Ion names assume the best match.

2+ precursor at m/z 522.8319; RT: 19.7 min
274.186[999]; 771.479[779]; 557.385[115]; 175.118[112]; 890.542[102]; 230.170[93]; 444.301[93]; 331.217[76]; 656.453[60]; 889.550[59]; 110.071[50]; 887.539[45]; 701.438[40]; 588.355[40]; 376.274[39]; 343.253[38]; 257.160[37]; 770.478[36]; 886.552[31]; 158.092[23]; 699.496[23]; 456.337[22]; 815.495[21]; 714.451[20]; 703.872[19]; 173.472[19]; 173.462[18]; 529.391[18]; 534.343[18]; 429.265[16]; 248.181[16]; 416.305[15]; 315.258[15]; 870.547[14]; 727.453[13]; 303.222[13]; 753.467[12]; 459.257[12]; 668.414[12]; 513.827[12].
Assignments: y1-17 (158.092); y1 (175.118); tag ion (230.170); y2-17 (257.160); y2 (274.186); a1 (303.222); b1 (331.217); a2 (416.305); b2 (444.301); precursor-18(2+) (513.827); a3 (529.391); b3 (557.385); b4 (656.453); y6 (714.451); b5-18 (753.467); b5 (771.479); b6 (870.547)
Candidate sequences:
1. [TMT6plex]-TIIVDVR (confidence 99%)
Calculated mass: 1043.6542 Da
Mass error: -4.7 ppm
Intensity explained: 78%
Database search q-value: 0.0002
Protein match: Thiosulfate sulfurtransferase-like protein (CTHT_0029770, G0S8G2)
Organism: Chaetomium thermophilum
Neutral mass: 1043.649 Da
Residues the ladder does not order: none

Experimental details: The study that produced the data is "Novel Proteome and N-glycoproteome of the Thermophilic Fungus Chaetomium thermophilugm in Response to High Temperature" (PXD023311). Derived from Thermochaetoides thermophila. Recorded for this sample: strain: CGMCC 3.17990; material: mycelium; medium: CCM medium; time: 3 days growth; temperature: 30, 50 and 55 °C mixed in one TMT set; fraction: 10. Digestion protease: trypsin. Instrument: Q Exactive Plus, HCD.